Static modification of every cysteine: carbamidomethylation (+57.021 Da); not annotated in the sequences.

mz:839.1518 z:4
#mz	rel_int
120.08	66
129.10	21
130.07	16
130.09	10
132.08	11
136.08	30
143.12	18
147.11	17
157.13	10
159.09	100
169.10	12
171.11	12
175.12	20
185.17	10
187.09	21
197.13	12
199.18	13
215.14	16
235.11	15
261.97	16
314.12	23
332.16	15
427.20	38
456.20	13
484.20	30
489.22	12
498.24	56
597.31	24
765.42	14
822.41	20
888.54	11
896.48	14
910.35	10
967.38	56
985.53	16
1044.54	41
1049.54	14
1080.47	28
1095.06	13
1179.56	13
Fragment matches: y_1 (147.11) | y_7 (896.48) | y_13++ (822.41) | y_17++ (1044.54) | y_18++ (1095.06) | b_3 (484.20) | y_1-H2O (129.10) | y_1-NH3 (130.09) | a_3 (456.20) | PAY internal (332.16) | F immonium (120.08) | Y immonium (136.08) | W immonium (159.09)
Best match: [-17.0265]-QWWFGGGTDFTPAYIFEEDVKHFHSIQK, weak, 60%
Observed mass: 3352.578 Da

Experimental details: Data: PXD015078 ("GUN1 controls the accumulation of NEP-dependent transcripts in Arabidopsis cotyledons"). Sample species: Arabidopsis thaliana. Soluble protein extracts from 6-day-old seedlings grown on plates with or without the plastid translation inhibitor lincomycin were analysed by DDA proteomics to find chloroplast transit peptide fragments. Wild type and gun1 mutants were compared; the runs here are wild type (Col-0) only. Digestion of the proteins employed trypsin. MS used: Q Exactive.